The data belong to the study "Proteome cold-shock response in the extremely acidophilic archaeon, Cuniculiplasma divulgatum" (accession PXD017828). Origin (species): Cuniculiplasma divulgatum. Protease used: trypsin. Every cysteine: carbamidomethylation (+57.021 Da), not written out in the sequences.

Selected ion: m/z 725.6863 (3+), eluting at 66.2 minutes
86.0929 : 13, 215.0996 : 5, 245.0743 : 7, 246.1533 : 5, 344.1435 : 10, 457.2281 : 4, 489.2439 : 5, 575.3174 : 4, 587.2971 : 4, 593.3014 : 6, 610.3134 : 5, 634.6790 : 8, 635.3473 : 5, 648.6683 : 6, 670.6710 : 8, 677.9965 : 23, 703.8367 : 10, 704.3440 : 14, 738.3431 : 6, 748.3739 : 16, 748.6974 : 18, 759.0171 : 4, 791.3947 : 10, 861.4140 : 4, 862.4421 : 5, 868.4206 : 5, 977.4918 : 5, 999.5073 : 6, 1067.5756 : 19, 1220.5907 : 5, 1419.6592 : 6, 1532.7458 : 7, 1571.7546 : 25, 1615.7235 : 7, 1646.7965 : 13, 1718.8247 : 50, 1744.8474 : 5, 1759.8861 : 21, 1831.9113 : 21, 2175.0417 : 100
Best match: EDVIFSEELNHASIIDGMR
Estimated confidence: good
Could also be: none close
Mods: none | Calculated mass: 2174.0314 Da | Matched intensity: 48% | Observed mass: 2174.037 Da
Peak identities:
b2	245.0743
b3	344.1435
b4	457.2281
y7	791.3947
y8	862.4421
y9	999.5073
y14	1571.7546
y15	1718.8247
y16	1831.9113
precursor	2175.0417